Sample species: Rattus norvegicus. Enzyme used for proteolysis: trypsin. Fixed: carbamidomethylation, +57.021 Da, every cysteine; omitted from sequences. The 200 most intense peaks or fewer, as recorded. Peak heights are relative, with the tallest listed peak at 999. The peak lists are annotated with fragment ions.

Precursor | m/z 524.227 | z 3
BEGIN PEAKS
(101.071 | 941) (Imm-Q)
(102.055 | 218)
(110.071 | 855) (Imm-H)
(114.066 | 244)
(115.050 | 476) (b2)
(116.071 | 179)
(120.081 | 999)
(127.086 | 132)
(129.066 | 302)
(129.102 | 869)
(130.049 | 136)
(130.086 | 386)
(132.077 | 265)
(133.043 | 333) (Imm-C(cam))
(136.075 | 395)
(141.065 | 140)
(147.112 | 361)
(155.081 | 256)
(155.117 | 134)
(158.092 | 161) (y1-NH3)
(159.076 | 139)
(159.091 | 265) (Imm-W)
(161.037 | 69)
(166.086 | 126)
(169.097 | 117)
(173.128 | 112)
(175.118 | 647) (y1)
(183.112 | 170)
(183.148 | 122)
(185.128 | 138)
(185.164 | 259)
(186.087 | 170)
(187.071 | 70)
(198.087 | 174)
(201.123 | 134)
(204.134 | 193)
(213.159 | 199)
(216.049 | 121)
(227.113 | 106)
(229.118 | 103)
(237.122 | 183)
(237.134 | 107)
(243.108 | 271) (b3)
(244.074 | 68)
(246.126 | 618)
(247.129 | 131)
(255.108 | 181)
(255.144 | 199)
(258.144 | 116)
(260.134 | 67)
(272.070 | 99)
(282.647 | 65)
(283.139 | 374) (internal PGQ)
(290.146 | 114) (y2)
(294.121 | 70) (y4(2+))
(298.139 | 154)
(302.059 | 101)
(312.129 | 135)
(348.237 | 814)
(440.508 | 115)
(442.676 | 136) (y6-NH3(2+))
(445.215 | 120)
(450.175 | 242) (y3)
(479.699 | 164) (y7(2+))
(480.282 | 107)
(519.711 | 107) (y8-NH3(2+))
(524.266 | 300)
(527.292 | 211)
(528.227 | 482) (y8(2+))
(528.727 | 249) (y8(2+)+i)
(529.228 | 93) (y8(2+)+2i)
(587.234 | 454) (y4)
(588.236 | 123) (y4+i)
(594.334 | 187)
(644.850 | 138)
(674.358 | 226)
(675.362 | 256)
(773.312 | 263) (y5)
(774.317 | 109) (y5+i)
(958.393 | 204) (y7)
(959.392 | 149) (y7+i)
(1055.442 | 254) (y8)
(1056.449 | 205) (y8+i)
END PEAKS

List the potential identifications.
GGQCIPGQWHCDR - 99%

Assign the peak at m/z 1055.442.
That peak, m/z 1055.442, is y8: the last 8 residues (PGQWHCDR), charge 1+.

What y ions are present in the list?
y1, y2, y3, y4, y5, y7 and y8.

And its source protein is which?
Low-density lipoprotein receptor-related protein 2 (Lrp2, P98158), residues 1076 to 1088; the same sequence is also encoded elsewhere (other genes: 1).